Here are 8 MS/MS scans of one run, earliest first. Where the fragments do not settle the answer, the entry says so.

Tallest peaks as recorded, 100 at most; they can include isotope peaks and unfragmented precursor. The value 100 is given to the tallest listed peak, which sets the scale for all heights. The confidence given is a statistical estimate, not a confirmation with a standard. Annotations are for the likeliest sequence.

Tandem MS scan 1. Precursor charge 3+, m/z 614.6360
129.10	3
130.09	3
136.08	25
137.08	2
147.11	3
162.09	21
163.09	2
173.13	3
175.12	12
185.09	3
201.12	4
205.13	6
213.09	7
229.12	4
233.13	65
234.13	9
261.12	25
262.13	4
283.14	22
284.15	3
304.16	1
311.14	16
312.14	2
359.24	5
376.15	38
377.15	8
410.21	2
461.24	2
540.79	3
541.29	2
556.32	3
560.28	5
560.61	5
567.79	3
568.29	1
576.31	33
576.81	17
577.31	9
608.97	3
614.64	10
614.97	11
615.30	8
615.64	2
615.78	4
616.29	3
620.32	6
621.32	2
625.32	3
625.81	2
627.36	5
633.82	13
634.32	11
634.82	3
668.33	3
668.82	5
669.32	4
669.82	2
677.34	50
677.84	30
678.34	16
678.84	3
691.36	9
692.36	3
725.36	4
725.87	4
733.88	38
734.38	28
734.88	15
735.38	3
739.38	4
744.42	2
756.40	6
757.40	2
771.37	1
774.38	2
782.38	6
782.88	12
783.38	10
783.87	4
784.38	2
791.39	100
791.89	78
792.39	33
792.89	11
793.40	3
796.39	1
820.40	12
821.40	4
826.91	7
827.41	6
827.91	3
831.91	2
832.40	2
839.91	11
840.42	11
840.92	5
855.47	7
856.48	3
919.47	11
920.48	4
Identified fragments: 175.12 y1, 359.24 y3, 739.38 y6, 540.79 y9(2+), 576.31 y10(2+), 633.82 y11(2+), 677.34 y12(2+), 733.88 y13(2+), 791.39 y14(2+), 826.91 y15(2+), 261.12 b2, 376.15 b3, 567.79 y10-17(2+), 668.33 y12-18(2+), 668.82 y12-17(2+), 725.36 y13-17(2+), 782.38 y14-18(2+), 782.88 y14-17(2+), 162.09 a1, 233.13 a2, 608.97 parent-17(3+), 614.64 parent(3+), 173.13 internal-LS-28, 201.12 internal-LS, 229.12 internal-DL, 136.08 immonium Y, 137.08 immonium Y M+1, 163.09 a1 M+1, 234.13 a2 M+1, 262.13 b2 M+1, 377.15 b3 M+1, 541.29 y9(2+) M+1, 568.29 y10-17(2+) M+1, 576.81 y10(2+) M+1, 577.31 y10(2+) M+2, 614.97 parent(3+) M+1, 615.30 parent(3+) M+2, 615.64 parent(3+) M+3, 634.32 y11(2+) M+1, 634.82 y11(2+) M+2, 669.32 y12-17(2+) M+1, 669.82 y12-17(2+) M+2, 677.84 y12(2+) M+1, 678.34 y12(2+) M+2, 678.84 y12(2+) M+3, 725.87 y13-17(2+) M+1, 734.38 y13(2+) M+1, 734.88 y13(2+) M+2, 735.38 y13(2+) M+3, 783.38 y14-17(2+) M+1, 791.89 y14(2+) M+1, 792.39 y14(2+) M+2, 792.89 y14(2+) M+3, 827.41 y15(2+) M+1, 827.91 y15(2+) M+2
Proposed sequence: (+26.02)-YADLSDAANRNHEALR (0.85)

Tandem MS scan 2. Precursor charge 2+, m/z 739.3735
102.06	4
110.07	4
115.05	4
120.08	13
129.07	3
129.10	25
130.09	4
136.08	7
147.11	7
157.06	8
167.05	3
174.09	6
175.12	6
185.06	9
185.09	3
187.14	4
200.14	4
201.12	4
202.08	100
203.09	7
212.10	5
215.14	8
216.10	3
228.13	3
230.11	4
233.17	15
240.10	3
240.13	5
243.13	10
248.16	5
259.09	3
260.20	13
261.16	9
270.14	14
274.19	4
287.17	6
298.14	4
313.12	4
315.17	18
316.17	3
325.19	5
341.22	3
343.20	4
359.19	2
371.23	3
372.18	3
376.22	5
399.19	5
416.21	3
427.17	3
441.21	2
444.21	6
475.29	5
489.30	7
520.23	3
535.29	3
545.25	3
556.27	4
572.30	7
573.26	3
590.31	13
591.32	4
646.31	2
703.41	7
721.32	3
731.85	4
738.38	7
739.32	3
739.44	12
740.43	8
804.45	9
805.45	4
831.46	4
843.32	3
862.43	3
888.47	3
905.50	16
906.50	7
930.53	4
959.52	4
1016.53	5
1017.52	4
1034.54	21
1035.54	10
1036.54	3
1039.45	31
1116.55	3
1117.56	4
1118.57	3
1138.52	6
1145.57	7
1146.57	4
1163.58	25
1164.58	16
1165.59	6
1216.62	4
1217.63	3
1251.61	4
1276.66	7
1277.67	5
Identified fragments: 260.20 y2, 475.29 y4, 590.31 y5, 703.41 y6, 804.45 y7, 905.50 y8, 1034.54 y9, 1163.58 y10, 1276.66 y11, 202.08 b2, 315.17 b3, 444.21 b4, 573.26 b5, 371.23 y3-17, 572.30 y5-18, 343.20 y6-18(2+), 888.47 y8-17, 1016.53 y9-18, 1017.52 y9-17, 1145.57 y10-18, 185.06 b2-17, 298.14 b3-17, 174.09 a2, 287.17 a3, 416.21 a4, 545.25 a5, 187.14 internal-TI-28, 200.14 internal-NI-28, 215.14 internal-TI, 216.10 internal-SQ, 228.13 internal-NI, 243.13 internal-IE, 259.09 internal-EE, 372.18 internal-IEE, 102.06 immonium E, 203.09 b2 M+1, 316.17 b3 M+1, 591.32 y5 M+1, 805.45 y7 M+1, 906.50 y8 M+1, 1035.54 y9 M+1, 1036.54 y9 M+2, 1164.58 y10 M+1, 1165.59 y10 M+2, 1277.67 y11 M+1
Proposed sequence: SNIEETTIS(+27.99)SQKI (0.85)

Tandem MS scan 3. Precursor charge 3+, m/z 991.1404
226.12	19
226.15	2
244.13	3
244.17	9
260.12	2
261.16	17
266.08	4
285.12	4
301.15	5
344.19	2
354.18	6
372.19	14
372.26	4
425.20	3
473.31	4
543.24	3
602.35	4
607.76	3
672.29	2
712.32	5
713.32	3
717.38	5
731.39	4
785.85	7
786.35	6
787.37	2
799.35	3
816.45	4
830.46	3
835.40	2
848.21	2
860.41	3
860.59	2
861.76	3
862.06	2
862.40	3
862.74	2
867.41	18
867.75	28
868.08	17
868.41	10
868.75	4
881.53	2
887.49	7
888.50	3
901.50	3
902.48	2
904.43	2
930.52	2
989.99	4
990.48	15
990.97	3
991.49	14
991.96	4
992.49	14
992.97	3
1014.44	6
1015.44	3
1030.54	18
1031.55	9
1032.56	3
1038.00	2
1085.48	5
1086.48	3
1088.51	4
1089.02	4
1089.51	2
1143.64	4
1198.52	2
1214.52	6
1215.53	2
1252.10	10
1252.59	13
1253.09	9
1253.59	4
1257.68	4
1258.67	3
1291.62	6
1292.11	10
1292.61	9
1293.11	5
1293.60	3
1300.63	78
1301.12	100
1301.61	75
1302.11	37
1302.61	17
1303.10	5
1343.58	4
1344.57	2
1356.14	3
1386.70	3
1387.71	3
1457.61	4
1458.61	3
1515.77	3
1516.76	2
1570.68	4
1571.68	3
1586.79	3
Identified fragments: 244.17 y2, 372.26 y3, 473.31 y4, 602.35 y5, 717.38 y6, 816.45 y7, 887.49 y8, 1030.54 y9, 1143.64 y10, 1257.68 y11, 1386.70 y12, 1515.77 y13, 1586.79 y14, 1038.00 y19(2+), 1088.51 y20(2+), 1252.10 y23(2+), 1300.63 y24(2+), 244.13 b3, 372.19 b4, 226.15 y2-18, 1291.62 y24-18(2+), 1356.14 y25-17(2+), 226.12 b3-18, 354.18 b4-18, 344.19 a4, 301.15 internal-TAQ, 425.20 internal-PPTE, 888.50 y8 M+1, 1031.55 y9 M+1, 1032.56 y9 M+2, 1089.02 y20(2+) M+1, 1252.59 y23(2+) M+1, 1253.09 y23(2+) M+2, 1253.59 y23(2+) M+3, 1301.12 y24(2+) M+1, 1301.61 y24(2+) M+2, 1302.11 y24(2+) M+3, 1387.71 y12 M+1, 1516.76 y13 M+1
Proposed sequence: ATAQPPTETGESSQAEENIE(+14.02)AVDETKPK (0.60) or ATAQPPTETGESSQAEENIEAVDE(+14.02)TKPK (0.20)

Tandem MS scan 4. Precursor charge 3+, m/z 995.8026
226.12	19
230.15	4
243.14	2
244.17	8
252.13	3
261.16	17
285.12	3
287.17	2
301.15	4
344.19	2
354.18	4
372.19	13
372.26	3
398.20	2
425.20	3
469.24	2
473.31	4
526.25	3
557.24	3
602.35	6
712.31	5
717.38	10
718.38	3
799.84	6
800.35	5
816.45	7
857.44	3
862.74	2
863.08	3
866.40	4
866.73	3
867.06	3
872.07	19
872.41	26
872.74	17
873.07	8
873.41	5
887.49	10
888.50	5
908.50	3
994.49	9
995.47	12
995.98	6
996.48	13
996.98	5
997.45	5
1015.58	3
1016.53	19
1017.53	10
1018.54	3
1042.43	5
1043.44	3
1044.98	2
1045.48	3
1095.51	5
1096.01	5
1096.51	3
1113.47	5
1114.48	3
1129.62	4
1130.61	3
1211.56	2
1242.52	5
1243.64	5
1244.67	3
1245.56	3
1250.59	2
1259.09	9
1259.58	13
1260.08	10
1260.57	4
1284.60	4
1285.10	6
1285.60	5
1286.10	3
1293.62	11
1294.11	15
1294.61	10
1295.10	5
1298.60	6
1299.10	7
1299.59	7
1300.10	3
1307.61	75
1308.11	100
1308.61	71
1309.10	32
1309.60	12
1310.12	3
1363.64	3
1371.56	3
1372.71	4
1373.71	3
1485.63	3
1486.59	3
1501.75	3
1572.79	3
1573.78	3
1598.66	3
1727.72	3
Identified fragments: 244.17 y2, 372.26 y3, 473.31 y4, 602.35 y5, 717.38 y6, 816.45 y7, 887.49 y8, 1016.53 y9, 1129.62 y10, 1243.64 y11, 1372.71 y12, 1501.75 y13, 1572.79 y14, 1044.98 y19(2+), 1095.51 y20(2+), 1259.09 y23(2+), 1307.61 y24(2+), 372.19 b4, 469.24 b5, 1250.59 y23-17(2+), 1298.60 y24-18(2+), 226.12 b3-18, 354.18 b4-18, 344.19 a4, 230.15 internal-TK, 301.15 internal-TAQ, 398.20 internal-TAQP, 425.20 internal-PPTE, 526.25 internal-PPTET, 718.38 y6 M+1, 1017.53 y9 M+1, 1018.54 y9 M+2, 1045.48 y19(2+) M+1, 1096.01 y20(2+) M+1, 1096.51 y20(2+) M+2, 1130.61 y10 M+1, 1259.58 y23(2+) M+1, 1260.08 y23(2+) M+2, 1299.10 y24-18(2+) M+1, 1299.59 y24-18(2+) M+2, 1300.10 y24-18(2+) M+3, 1308.11 y24(2+) M+1, 1308.61 y24(2+) M+2, 1373.71 y12 M+1
Proposed sequence: ATAQPPTETGES(+27.99)SQAEENIEAVDETKPK (0.45) or ATAQPPTETGESS(+27.99)QAEENIEAVDETKPK (0.45)

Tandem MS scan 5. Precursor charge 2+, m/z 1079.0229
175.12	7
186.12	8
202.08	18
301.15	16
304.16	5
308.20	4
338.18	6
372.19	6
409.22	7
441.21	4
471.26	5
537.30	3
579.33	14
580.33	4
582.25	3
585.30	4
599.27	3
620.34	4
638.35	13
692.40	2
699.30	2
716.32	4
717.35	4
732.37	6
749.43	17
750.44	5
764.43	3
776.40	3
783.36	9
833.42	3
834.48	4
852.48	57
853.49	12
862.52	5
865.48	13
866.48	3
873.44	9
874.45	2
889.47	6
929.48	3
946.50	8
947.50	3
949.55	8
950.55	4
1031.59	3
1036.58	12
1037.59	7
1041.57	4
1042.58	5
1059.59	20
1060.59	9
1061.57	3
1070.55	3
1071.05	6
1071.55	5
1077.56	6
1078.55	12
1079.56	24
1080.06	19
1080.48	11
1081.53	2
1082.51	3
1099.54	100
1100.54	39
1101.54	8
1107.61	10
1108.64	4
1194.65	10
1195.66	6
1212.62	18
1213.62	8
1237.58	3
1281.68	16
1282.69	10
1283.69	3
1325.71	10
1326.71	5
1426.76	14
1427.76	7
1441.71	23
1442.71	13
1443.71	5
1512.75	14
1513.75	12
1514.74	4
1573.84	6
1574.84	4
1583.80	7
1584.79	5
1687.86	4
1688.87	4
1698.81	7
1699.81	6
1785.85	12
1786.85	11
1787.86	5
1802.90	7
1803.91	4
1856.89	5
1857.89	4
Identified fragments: 175.12 y1, 338.18 y2, 409.22 y3, 579.33 y5, 692.40 y6, 749.43 y7, 862.52 y8, 949.55 y9, 1036.58 y10, 1107.61 y11, 1194.65 y12, 1281.68 y13, 1441.71 y14, 1512.75 y15, 1583.80 y16, 1698.81 y17, 1785.85 y18, 1856.89 y19, 202.08 b2, 301.15 b3, 372.19 b4, 716.32 b8, 441.21 b5-18, 699.30 b8-17, 580.33 y5 M+1, 750.44 y7 M+1, 950.55 y9 M+1, 1037.59 y10 M+1, 1195.66 y12 M+1, 1282.69 y13 M+1, 1283.69 y13 M+2, 1442.71 y14 M+1, 1443.71 y14 M+2, 1513.75 y15 M+1, 1584.79 y16 M+1, 1699.81 y17 M+1, 1786.85 y18 M+1, 1787.86 y18 M+2, 1857.89 y19 M+1
Proposed sequence: SNVASS(+27.99)AAC(+57.02)SSASSLGLGLAYR (0.90)

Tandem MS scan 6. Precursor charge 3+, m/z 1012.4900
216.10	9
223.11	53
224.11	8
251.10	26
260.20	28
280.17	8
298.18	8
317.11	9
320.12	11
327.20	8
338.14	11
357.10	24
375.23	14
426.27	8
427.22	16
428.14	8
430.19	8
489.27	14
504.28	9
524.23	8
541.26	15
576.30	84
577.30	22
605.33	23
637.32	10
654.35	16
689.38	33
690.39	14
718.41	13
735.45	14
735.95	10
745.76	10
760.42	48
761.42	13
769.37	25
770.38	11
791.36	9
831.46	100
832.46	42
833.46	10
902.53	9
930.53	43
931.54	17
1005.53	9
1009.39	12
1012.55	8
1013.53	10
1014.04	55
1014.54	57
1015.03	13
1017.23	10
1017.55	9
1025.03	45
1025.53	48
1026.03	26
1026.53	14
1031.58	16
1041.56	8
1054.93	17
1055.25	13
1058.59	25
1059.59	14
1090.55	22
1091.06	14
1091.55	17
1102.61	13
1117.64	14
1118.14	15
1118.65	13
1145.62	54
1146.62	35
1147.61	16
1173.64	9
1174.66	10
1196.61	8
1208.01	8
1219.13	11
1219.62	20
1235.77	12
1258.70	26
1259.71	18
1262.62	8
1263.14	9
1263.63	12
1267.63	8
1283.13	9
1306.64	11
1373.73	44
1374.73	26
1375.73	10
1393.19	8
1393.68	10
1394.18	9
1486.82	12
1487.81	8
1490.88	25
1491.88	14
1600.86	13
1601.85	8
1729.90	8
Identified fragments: 260.20 y2, 375.23 y3, 489.27 y4, 576.30 y5, 689.38 y6, 760.42 y7, 831.46 y8, 930.53 y9, 1058.59 y10, 1145.62 y11, 1258.70 y12, 1373.73 y13, 1486.82 y14, 1600.86 y15, 1025.03 y19(2+), 1090.55 y20(2+), 1219.13 y23(2+), 1393.19 y27(2+), 251.10 b2, 338.14 b3, 1041.56 y10-17, 320.12 b3-18, 223.11 a2, 216.10 internal-SQ, 280.17 internal-PSL-18, 298.18 internal-PSL, 317.11 internal-SND, 430.19 internal-ISND, 224.11 a2 M+1, 577.30 y5 M+1, 690.39 y6 M+1, 761.42 y7 M+1, 832.46 y8 M+1, 833.46 y8 M+2, 931.54 y9 M+1, 1025.53 y19(2+) M+1, 1026.03 y19(2+) M+2, 1026.53 y19(2+) M+3, 1059.59 y10 M+1, 1091.06 y20(2+) M+1, 1146.62 y11 M+1, 1219.62 y23(2+) M+1, 1259.71 y12 M+1, 1374.73 y13 M+1, 1375.73 y13 M+2, 1393.68 y27(2+) M+1, 1394.18 y27(2+) M+2, 1487.81 y14 M+1, 1601.85 y15 M+1
Proposed sequence: SYSSSSGSLMPSLENLDLSQVAAISNDLK with a sodium ion in place of a proton (+21.982 Da); the site is not settled (0.90)

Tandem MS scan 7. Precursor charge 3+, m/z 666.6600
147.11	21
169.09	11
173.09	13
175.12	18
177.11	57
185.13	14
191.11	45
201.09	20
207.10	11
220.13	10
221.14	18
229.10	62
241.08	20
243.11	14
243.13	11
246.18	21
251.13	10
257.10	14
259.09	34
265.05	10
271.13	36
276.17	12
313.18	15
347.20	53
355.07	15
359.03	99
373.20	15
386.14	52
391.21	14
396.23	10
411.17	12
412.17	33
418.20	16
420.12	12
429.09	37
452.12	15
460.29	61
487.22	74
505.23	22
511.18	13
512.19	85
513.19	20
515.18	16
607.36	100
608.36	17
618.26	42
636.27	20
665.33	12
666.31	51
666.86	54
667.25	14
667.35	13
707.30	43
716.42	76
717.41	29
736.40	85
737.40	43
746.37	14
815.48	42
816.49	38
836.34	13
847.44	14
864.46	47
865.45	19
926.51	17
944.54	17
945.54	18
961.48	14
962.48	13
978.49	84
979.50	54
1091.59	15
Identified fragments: 175.12 y1, 276.17 y2, 347.20 y3, 460.29 y4, 607.36 y5, 736.40 y6, 864.46 y7, 978.49 y8, 1091.59 y9, 271.13 b2, 418.20 b3, 505.23 b4, 636.27 b5, 707.30 b6, 836.34 b7, 847.44 y7-17, 961.48 y8-17, 487.22 b4-18, 618.26 b5-18, 243.13 a2, 185.13 internal-AL, 201.09 internal-AE, 243.11 internal-NQ, 608.36 y5 M+1, 737.40 y6 M+1, 865.45 y7 M+1, 979.50 y8 M+1
Proposed sequence: (+42.01)-LDFSMAEALNQEFLATR (0.90)

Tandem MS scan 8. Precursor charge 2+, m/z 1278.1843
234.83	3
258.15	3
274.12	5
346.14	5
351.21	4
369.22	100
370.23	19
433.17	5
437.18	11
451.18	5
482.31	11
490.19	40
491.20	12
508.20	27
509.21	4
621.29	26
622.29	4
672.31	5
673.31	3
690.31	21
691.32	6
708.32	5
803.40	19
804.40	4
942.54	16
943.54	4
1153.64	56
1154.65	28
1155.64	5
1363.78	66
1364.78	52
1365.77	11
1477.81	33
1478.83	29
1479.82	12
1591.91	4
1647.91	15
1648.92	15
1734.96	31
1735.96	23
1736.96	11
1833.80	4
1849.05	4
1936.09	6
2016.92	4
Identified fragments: 369.22 y3, 482.31 y4, 942.54 y8, 1153.64 y10, 1363.78 y12, 1477.81 y13, 1734.96 y16, 451.18 b4, 508.20 b5, 621.29 b6, 708.32 b7, 346.14 b3-18, 433.17 b4-18, 490.19 b5-18, 690.31 b7-18, 803.40 b8-18, 258.15 internal-SGL, 370.23 y3 M+1, 491.20 b5-18 M+1, 509.21 b5 M+1, 622.29 b6 M+1, 804.40 b8-18 M+1, 943.54 y8 M+1, 1154.65 y10 M+1, 1155.64 y10 M+2, 1364.78 y12 M+1, 1735.96 y16 M+1, 1736.96 y16 M+2
Proposed sequence: (+27.99)-FSTSGLSISGLNPLPNPSYLLPPR (0.85)

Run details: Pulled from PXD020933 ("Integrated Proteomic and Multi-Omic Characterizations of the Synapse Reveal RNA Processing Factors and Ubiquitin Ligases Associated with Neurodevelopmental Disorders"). The study's record names Homo sapiens and Mus musculus. PSD fractionation (sucrose/Triton/deoxycholate) or antibody immunoprecipitation from cortex lysate; SDS-PAGE, gel slices trypsin-digested, peptides extracted, stage-tip desalting; nanoLC (EASY-nLC1200) on Q Exactive Plus Orbitrap. For digestion, trypsin was used. Fragmentation mode: HCD.